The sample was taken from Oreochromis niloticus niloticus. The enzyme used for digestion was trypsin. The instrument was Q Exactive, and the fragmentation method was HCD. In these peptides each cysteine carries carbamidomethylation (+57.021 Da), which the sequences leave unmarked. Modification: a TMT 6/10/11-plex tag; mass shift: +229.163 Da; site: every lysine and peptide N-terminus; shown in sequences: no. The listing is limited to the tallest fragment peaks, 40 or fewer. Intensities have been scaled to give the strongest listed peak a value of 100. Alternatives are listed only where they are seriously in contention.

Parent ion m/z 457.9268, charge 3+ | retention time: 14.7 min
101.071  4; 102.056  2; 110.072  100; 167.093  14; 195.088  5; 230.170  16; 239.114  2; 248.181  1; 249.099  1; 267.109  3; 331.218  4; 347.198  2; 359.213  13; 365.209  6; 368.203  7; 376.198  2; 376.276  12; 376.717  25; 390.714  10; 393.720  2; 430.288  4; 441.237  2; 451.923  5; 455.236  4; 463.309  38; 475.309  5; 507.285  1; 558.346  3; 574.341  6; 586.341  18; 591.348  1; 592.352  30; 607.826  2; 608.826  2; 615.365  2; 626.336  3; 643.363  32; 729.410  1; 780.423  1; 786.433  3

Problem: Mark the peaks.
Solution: 376.276: y1 +K; 463.309: y2 +S; 592.352: y3 +E; 729.410: y4 +H; 365.209: y4^2+; 786.433: y5 +G; 393.720: y5^2+; 507.285: y7^2+ +VQ; 359.213: b1 +E; 586.341: b3 +VQ; 643.363: b4 +G; 780.423: b5 +H; 390.714: b5^2+; 455.236: b6^2+ +E; 574.341: y3-H2O; 626.336: b4-NH3; 331.218: a1; 430.288: a2; 558.346: a3; 615.365: a4; 451.923: p-H2O^3+; 167.093: int. GH-CO; 195.088: int. GH; 239.114: int. HE-CO; 249.099: int. HE-H2O; 267.109: int. HE; 101.071: imm. Q; 102.056: imm. E; 110.072: imm. H; 230.170: whole tag

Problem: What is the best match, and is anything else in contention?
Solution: EVQGHESK
Probability: 99%
Could also be: nothing close

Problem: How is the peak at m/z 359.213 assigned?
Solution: For m/z 359.213, the assignment is b1: the first residue (E), charge 1+.

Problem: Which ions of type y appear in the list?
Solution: y1, y2, y3, y4, y5 and y7.

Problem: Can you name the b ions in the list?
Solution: b1, b3, b4, b5 and b6.

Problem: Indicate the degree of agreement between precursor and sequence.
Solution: The theoretical value, m/z 457.9259, yields a relative error of +1.9 ppm.